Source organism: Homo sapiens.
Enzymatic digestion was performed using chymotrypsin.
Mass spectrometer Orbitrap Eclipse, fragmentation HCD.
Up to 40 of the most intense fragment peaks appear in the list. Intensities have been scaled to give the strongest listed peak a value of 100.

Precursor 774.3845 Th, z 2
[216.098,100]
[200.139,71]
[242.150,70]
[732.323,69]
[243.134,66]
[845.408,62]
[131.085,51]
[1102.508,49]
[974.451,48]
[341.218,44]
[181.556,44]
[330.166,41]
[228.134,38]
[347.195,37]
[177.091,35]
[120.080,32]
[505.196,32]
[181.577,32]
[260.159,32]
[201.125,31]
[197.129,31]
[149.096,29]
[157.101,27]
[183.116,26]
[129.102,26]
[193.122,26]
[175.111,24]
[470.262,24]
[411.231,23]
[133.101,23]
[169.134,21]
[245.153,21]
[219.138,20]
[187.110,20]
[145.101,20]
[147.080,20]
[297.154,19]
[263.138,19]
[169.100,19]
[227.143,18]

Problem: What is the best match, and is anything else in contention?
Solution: {"NLLEM[Oxidation]DIEQVSQL": 0.99}

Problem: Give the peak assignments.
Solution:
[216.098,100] [int. SQ]
[200.139,71] [a2]
[242.150,70] [y2-H2O]
[732.323,69] [b6]
[243.134,66] [y2-NH3]
[845.408,62] [b7]
[131.085,51] [unassigned]
[1102.508,49] [b9]
[974.451,48] [b8]
[341.218,44] [b3]
[181.556,44] [unassigned]
[330.166,41] [y3-NH3]
[228.134,38] [b2]
[347.195,37] [y3]
[177.091,35] [unassigned]
[120.080,32] [unassigned]
[505.196,32] [int. LEM[Oxidation]D]
[181.577,32] [unassigned]
[260.159,32] [y2]
[201.125,31] [unassigned]
[197.129,31] [unassigned]
[149.096,29] [unassigned]
[157.101,27] [unassigned]
[183.116,26] [unassigned]
[129.102,26] [unassigned]
[193.122,26] [unassigned]
[175.111,24] [unassigned]
[470.262,24] [b4]
[411.231,23] [unassigned]
[133.101,23] [unassigned]
[169.134,21] [unassigned]
[245.153,21] [unassigned]
[219.138,20] [unassigned]
[187.110,20] [int. VS]
[145.101,20] [unassigned]
[147.080,20] [unassigned]
[297.154,19] [unassigned]
[263.138,19] [unassigned]
[169.100,19] [unassigned]
[227.143,18] [unassigned]

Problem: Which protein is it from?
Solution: Endophilin-A1 (SH3GL2, Q99962), residues 203 to 215.

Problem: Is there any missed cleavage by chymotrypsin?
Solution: Missed cleavage count: 2; located after L2 and L3.

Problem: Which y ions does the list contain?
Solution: y2 and y3.